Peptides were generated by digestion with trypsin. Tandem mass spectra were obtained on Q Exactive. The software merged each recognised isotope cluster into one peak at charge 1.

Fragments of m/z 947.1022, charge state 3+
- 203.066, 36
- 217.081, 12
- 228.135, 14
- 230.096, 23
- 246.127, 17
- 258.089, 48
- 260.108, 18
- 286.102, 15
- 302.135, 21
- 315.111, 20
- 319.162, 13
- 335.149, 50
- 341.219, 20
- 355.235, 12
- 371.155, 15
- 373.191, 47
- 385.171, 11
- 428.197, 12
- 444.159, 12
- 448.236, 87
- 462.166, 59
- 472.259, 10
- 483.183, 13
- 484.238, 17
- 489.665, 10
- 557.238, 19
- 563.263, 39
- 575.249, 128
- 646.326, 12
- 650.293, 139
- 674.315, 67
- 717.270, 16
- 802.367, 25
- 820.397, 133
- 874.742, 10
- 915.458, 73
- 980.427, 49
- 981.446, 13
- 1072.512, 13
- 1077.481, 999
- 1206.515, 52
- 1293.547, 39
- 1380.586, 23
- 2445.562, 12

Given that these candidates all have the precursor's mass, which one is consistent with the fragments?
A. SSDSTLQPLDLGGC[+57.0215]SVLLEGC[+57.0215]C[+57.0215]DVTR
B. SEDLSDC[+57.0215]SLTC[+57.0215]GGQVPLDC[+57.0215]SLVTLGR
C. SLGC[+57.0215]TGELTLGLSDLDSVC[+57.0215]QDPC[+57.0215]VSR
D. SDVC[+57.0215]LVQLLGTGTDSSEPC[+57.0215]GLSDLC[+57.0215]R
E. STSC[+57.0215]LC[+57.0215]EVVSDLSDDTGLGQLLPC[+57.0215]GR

The answer is D.

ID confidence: secure
Assigned peaks: b2 (203.066); internal TD (217.081); internal VQ (228.135); internal PC[+57.0215]-CO (230.096); internal PC[+57.0215] (258.089); internal VC[+57.0215] (260.108); b3 (302.135); internal PC[+57.0215]G (315.111); y2 (335.149); internal LVQ (341.219); internal QLL (355.235); y6-H2O++ (373.191); internal PC[+57.0215]GL (428.197); b4-H2O (444.159); y3 (448.236); b4 (462.166); internal VC[+57.0215]LV (472.259); b5-H2O (557.238); y4 (563.263); b5 (575.249); a6 (646.326); y5 (650.293); b6 (674.315); b7 (802.367); y7 (820.397); b8 (915.458); y8 (980.427); y9 (1077.481); y10 (1206.515); y11 (1293.547); y12 (1380.586)